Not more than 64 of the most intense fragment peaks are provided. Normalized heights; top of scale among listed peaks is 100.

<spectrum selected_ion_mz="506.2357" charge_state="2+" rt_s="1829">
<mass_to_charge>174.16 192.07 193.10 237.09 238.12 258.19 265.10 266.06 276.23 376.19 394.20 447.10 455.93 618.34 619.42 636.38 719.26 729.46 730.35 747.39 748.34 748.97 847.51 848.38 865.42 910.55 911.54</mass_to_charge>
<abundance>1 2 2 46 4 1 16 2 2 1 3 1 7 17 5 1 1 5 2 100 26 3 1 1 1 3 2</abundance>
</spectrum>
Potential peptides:
#1 TYEDNIEK (very strong, 99%)
Elemental formula: C43H66N10O18 | Calculated mass: 1010.4557 Da | Protein's organism: Mesomycoplasma hyopneumoniae | Precursor neutral mass: 1010.457 Da | Order not shown by the fragments: D4-I6
Fragment ions: 237.09 a(2), 265.10 b(2), 276.23 y(2), 376.19 b(3)-H2O, 394.20 b(3), 455.93 y(7)^2, 618.34 y(5), 619.42 y(5) M+1, 729.46 y(6)-H2O, 747.39 y(6), 748.34 y(6) M+1, 848.38 b(7)-NH3, 865.42 b(7), 910.55 y(7), 911.54 y(7) M+1

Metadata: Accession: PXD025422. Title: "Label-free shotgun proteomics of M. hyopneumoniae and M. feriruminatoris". Species in the dataset: Mesomycoplasma hyopneumoniae 232 and Mycoplasma feriruminatoris. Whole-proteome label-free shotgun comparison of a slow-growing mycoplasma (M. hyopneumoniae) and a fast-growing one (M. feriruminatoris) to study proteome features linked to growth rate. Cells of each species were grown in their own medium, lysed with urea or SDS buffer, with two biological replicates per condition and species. Conditions of this sample: strain: 232; material: cells; medium: Hayflick medium without glucose with 0.5% sodium pyruvate; time: 48 h growth. The digest was prepared with trypsin. Setup: LTQ Orbitrap Velos, CID. The fragment scans are low resolution (about ±0.5 m/z).